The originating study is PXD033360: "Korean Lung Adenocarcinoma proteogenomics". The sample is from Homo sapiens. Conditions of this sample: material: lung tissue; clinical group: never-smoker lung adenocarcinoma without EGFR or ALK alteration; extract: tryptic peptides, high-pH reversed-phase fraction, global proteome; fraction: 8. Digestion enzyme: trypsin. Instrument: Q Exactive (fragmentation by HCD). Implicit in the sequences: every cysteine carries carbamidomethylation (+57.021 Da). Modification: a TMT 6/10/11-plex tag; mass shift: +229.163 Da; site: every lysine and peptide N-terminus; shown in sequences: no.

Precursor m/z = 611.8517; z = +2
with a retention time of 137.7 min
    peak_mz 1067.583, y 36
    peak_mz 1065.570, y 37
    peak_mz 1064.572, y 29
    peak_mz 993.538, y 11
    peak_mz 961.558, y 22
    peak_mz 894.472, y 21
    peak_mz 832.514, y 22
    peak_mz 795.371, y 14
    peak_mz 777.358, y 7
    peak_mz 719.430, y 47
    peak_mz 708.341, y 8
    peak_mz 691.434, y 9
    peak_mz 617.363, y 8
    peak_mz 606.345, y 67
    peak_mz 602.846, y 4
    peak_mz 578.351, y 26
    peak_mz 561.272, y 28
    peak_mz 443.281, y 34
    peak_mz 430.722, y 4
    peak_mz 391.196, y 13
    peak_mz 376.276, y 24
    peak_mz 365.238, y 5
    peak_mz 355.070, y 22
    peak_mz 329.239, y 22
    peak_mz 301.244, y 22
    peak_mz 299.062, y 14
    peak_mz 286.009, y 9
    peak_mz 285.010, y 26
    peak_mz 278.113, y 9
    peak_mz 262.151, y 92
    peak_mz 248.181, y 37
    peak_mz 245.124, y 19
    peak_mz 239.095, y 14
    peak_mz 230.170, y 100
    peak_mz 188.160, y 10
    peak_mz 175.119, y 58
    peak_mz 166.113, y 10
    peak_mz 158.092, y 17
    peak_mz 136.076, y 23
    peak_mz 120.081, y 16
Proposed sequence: VNYILESR (prob. 0.99)
Chemical formula: C52[13C]4H92N13[15N]O16 | Theoretical neutral mass: 1221.6920 Da | Intensity explained: 64% | Cleavages seen: 7 of 7 | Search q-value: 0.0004 | Stretches of unproven order: none
Peaks accounted for: 136.076 [imm(Y)] | 158.092 [y1-NH3] | 175.119 [y1] | 230.170 [intact tag] | 245.124 [y2-NH3] | 262.151 [y2] | 278.113 [internal NY] | 301.244 [a1] | 329.239 [b1] | 391.196 [y3] | 443.281 [b2] | 578.351 [a3] | 602.846 [parent-H2O 2+] | 606.345 [b3] | 617.363 [y5] | 691.434 [a4] | 719.430 [b4] | 832.514 [b5] | 894.472 [y7] | 961.558 [b6]